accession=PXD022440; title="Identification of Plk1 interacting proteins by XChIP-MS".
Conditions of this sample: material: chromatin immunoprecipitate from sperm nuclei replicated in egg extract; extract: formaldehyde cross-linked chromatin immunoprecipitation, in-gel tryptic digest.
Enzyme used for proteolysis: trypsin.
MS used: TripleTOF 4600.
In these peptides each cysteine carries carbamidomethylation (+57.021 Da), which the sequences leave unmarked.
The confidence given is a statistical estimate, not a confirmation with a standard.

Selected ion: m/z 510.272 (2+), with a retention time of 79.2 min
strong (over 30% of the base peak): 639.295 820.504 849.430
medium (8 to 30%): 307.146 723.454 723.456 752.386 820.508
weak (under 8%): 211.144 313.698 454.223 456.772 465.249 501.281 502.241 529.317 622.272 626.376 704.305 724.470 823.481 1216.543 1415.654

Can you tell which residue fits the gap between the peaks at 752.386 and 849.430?
Gap 97.044: proline (P), residue mass 97.053.

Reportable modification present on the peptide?
No modifications to list.

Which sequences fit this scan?
GIPIGQFCK [high, 99%]

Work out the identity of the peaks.
211.14: int(IP) | 307.15: y2+ | 622.27: y5-NH3+ | 639.30: y5+ | 752.39: y6+ | 849.43: y7+

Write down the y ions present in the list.
y2, y5, y6 and y7.

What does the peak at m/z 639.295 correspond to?
m/z 639.295 is labelled y5+, which refers to the last 5 residues (GQFCK), charge 1+.

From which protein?
Large ribosomal subunit protein uL11m (mrpl11.L, Q5M779), residues 43 to 51 (other genes whose proteins hold it: 2).